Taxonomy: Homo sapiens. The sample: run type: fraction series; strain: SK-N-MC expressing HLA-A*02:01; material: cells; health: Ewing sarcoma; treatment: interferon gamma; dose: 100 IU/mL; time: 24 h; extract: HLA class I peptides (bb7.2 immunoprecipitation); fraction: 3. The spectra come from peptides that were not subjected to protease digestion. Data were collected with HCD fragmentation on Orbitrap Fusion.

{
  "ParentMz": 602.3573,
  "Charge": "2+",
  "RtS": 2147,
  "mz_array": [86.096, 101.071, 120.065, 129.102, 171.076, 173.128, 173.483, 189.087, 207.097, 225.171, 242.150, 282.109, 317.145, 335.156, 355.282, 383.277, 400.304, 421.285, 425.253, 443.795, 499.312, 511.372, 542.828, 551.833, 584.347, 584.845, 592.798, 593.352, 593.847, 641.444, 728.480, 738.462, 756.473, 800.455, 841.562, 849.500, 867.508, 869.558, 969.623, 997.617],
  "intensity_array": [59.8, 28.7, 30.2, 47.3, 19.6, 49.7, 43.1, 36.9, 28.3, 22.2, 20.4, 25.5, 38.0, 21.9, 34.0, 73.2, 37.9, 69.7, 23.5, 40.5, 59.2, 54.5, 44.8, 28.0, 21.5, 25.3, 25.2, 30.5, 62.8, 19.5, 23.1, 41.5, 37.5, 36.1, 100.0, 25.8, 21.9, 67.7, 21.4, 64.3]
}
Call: RLLKGTSLQST, almost certain
Mods: none
Molecular formula: C51H94N16O17
Monoisotopic mass: 1202.6983 Da
Mass error: +1.5 ppm
Matched intensity: 63%
Cleavages seen: 6 of 10
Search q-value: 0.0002
Organism: Homo sapiens
Fragment ions:
L/I immonium: 86.10
Q immonium: 101.07
y(1): 120.07
y(2)-H2O: 189.09
y(2): 207.10
internal LQ: 242.15
y(3)-H2O: 317.15
y(3): 335.16
a(3): 355.28
b(3): 383.28
b(9)++: 499.31
b(4): 511.37
b(10)++: 542.83
precursor-H2O++: 593.35
precursor-NH3++: 593.85
a(7): 728.48
b(7)-H2O: 738.46
b(7): 756.47
a(8): 841.56
b(8): 869.56
a(9): 969.62
b(9): 997.62